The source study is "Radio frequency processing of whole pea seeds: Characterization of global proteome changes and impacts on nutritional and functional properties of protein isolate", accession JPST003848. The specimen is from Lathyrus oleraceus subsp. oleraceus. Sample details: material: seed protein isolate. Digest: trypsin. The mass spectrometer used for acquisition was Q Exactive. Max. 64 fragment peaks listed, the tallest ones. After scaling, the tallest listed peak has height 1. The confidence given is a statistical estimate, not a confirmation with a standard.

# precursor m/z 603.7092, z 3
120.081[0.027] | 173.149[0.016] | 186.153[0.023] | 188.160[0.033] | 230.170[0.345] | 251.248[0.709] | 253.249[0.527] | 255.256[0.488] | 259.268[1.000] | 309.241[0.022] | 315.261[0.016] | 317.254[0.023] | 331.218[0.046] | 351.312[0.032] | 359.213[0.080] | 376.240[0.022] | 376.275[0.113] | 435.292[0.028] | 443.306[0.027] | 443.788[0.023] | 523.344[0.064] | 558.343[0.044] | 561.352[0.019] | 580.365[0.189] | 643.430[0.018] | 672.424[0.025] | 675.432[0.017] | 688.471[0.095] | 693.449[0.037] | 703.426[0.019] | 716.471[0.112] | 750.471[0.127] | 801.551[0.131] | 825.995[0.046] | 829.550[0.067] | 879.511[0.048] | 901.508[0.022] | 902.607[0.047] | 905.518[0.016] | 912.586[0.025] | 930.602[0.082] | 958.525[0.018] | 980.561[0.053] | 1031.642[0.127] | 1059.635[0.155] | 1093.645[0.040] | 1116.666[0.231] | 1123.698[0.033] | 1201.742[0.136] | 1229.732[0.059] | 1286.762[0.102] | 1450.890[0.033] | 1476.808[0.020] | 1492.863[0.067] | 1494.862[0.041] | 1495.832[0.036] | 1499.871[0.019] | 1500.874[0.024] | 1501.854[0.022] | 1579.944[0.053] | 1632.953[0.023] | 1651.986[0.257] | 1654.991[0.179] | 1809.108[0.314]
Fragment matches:
y1 +K[TMT6plex]	376.275
y2 +F	523.344
y3 +G	580.365
y4 +L	693.449
y5 +G	750.471
y6 +E	879.511
y7 +T	980.561
y8 +L	1093.645
y9 +K[TMT6plex]	1450.890
b1 +[TMT6plex]-E	359.213
b2 +K[TMT6plex]	716.471
b3 +L	829.550
b4 +T	930.602
b5 +E	1059.635
b6 +G	1116.666
b8 +LG	1286.762
b4-H2O	912.586
a1	331.218
a2	688.471
a4	902.607
prec	1809.108
immonium F	120.081
whole tag	230.170
Best hit: [TMT6plex]-EK[TMT6plex]LTEGLGFK[TMT6plex] (prob. 0.99)
PTMs: a TMT 6/10/11-plex tag on the N-terminus, a TMT 6/10/11-plex tag on K2 and a TMT 6/10/11-plex tag on K10; Error: +2.3 ppm; Cleavages seen: 9 of 9; Source protein: Uncharacterized protein (KIW84_040763, A0A9D5AKI1)